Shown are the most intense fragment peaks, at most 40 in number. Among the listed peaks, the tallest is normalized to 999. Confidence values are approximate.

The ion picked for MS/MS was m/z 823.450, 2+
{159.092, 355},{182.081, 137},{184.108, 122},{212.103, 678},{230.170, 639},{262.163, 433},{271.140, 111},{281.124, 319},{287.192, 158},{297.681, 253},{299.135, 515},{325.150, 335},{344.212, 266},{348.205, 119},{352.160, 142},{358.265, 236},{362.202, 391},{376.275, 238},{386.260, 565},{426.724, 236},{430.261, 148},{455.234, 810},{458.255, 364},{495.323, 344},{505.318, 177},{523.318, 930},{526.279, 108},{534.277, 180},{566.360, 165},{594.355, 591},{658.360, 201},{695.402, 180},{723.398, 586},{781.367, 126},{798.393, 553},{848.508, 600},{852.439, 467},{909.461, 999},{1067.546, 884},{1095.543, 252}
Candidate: [TMT6plex]-NNPQDPFVEK[TMT6plex] (0.99)
Modifications: a TMT 6/10/11-plex tag on the N-terminus and a TMT 6/10/11-plex tag on K10
Monoisotopic mass: 1644.8877 Da
Explained intensity: 22%
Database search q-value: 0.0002
Protein match: Cytochrome P450 3A13 (Cyp3a13, Q64464)
Protein positions: 197-206
Taxon: Mus musculus
Residues whose order the peaks leave open: P3-D5, P6-V8
Annotation: y1 = 376.28, y2 = 505.32, y5 = 848.51, b1 = 344.21, b2 = 458.26, b5 = 798.39, y1-18 = 358.27, b5-17 = 781.37, a2 = 430.26, tag ion = 230.17

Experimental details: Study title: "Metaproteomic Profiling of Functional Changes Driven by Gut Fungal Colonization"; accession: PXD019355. The sample material stems from Mus musculus. Sample conditions: material: jejunal tissue. The proteins were cleaved with trypsin. Precursors were fragmented using HCD; instrument: Orbitrap Fusion Lumos.